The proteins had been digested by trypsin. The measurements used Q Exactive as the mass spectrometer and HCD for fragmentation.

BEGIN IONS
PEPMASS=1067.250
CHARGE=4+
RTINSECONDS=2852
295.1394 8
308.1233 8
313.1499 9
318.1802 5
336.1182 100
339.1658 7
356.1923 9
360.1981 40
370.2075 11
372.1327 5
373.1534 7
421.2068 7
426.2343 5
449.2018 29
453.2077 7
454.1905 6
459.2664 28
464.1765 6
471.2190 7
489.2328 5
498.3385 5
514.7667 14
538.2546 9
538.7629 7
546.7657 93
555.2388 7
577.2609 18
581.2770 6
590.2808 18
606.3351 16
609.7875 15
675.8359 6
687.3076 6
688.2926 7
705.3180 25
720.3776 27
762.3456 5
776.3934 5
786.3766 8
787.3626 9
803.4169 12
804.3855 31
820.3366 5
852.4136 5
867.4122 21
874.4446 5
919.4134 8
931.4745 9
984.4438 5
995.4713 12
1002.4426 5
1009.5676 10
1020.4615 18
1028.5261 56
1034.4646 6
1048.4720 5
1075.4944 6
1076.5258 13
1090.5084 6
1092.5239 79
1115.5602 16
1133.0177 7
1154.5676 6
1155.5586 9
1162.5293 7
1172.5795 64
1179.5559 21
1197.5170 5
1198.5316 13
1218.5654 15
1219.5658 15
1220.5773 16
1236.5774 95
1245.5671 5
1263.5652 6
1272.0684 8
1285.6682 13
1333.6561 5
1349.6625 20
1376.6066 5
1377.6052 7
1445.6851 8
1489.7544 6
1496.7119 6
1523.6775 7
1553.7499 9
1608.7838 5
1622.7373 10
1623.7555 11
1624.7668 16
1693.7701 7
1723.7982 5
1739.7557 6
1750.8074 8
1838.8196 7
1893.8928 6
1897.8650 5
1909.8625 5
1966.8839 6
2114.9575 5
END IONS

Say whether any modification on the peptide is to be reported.
Yes, as follows: carbamidomethylation on C18 and oxidation on M31.

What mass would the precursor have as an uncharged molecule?
Computed: 4264.971 Da. Method: (m/z − 1.00728) × 4.

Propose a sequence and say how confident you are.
{"DGYIQQVDTPTNLYERPC(+57.02)NMFVAGFIGSPQM(+15.99)NFVNAR": "confident, 99%"}

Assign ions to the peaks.
336.1182: b3
1236.5774: y11
546.7657: y9^2
1092.5239: y9
1172.5795: y11-CH4SO
1028.5261: y9-CH4SO
360.1981: y3
804.3855: b7
449.2018: b4
459.2664: y4
720.3776: y6
705.3180: b6
1179.5559: y10
867.4122: y7
1349.6625: y12
1020.4615: b9
577.2609: b5
590.2808: y10^2
606.3351: y5
1115.5602: y10-CH4SO
1220.5773: b11 13C2
1219.5658: b11 13C
609.7875: y11-H2O^2
1218.5654: b11
514.7667: y9-CH4SO^2
1198.5316: b20^2
1285.6682: y12-CH4SO
995.4713: y8
803.4169: y7-CH4SO
1623.7555: y28^2
370.2075: IQQ internal
313.1499: PTN internal
1553.7499: y14
787.3626: b7-NH3
356.1923: QQV internal
538.2546: y9-NH3^2
931.4745: y8-CH4SO
308.1233: a3
919.4134: b8
1445.6851: b13
1272.0684: b21^2
786.3766: b7-H2O
295.1394: PTN-H2O internal
421.2068: a4
471.2190: QQVD internal
1162.5293: y10-NH3
373.1534: PQM(+15.99) internal
1133.0177: b19^2
688.2926: b6-NH3
1893.8928: b16
581.2770: y10-H2O^2
1489.7544: y14-CH4SO
687.3076: b6-H2O
1263.5652: b21-NH3^2
1075.4944: y9-NH3
776.3934: a7
372.1327: PC(+57.02)N internal
318.1802: FVA internal
426.2343: PTNL internal
1002.4426: b9-H2O